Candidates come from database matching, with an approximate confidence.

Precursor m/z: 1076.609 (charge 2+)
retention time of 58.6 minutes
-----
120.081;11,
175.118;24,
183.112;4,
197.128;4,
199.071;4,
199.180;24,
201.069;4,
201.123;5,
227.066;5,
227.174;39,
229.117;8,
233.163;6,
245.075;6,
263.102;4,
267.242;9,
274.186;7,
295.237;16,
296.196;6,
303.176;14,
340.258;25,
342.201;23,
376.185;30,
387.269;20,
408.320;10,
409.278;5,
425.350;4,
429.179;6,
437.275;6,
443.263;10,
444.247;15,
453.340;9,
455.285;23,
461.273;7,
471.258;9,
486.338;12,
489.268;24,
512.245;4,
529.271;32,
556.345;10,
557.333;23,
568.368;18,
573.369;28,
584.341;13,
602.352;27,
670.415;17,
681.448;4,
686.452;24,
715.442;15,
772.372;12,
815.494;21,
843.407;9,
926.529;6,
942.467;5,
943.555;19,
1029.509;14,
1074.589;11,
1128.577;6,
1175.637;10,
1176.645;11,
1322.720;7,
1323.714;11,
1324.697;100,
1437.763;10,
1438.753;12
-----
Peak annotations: y13+ 1324.697, b2+ 227.174, y5+ 529.271, internal-LFD 376.185, b5+ 602.352, b3+ 340.258, y1+ 175.118, a2+ 199.180, internal-LLFD 489.268, internal-DLI 342.201, b6+ 715.442, y3+ 303.176, y10+ 1029.509, b5-H2O+ 584.341, y7+ 772.372, imm(F) 120.081, y8+ 843.407, internal-DL 229.117, internal-PVV 296.196, y11+ 1128.577, internal-IPVV 409.278, internal-DL-CO 201.123, y9+ 942.467, y5-NH3+ 512.245, internal-FD 263.102, internal-PV 197.128
First choice: LLLFDLIPVVSVAGWPEGAR
Confidence: 0.98
Elemental formula: C103H162N24O26
Theoretical neutral mass: 2151.2092 Da
Share of listed intensity explained: 53%
Backbone bonds with an ion: 13 of 19
Protein match: Transmembrane protein 102 (TMEM102, Q8N9M5)
Protein positions: 313-332
Residues whose order the peaks leave open: F4-D5, P8-V9, G14-W15, P16-E17, G18-A19

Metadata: Source organism: Homo sapiens. Digestion of the proteins employed trypsin. MS2 fragmentation method: HCD.